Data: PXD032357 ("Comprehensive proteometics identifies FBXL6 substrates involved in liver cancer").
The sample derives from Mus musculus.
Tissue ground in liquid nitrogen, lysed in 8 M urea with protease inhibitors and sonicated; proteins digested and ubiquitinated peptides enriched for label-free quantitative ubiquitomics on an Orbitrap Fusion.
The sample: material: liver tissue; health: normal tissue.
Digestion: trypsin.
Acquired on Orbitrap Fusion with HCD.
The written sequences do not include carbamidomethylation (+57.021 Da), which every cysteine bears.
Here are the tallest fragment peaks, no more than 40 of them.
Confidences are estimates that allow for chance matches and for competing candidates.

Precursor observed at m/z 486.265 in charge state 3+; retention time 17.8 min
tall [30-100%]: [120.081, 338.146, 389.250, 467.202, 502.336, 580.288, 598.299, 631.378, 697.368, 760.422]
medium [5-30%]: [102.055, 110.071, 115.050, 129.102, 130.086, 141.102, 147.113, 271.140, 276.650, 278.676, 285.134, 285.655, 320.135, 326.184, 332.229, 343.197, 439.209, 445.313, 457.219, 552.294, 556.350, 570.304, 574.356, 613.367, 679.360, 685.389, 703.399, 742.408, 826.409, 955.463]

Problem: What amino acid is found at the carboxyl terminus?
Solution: The residue is lysine (K).

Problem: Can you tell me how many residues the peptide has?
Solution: It has 11 residues.

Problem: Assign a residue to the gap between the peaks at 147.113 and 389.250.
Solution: Here the gap is 242.137, a match for lysine (K) with a diglycine remnant of ubiquitin with its residue mass of 242.138.

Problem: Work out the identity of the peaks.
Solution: 147.113 [y1 +K], 389.250 [y2 +K(gg)], 502.336 [y3 +L], 631.378 [y4 +E], 760.422 [y5 +E], 338.146 [b3 +EAH], 598.299 [b5 +FL], 697.368 [b6 +V], 826.409 [b7 +E], 129.102 [y1-H2O], 130.086 [y1-NH3], 613.367 [y4-H2O], 742.408 [y5-H2O], 320.135 [b3-H2O], 467.202 [b4-H2O], 580.288 [b5-H2O], 679.360 [b6-H2O], 102.055 [a1], 570.304 [a5], 285.134 [internal-HF], 110.071 [imm. H], 120.081 [imm. F]

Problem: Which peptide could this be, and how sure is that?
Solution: EAHFLVEELK(gg)K
Assignment confidence: 99%
Close rivals: none

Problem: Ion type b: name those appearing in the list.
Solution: b3, b5, b6 and b7.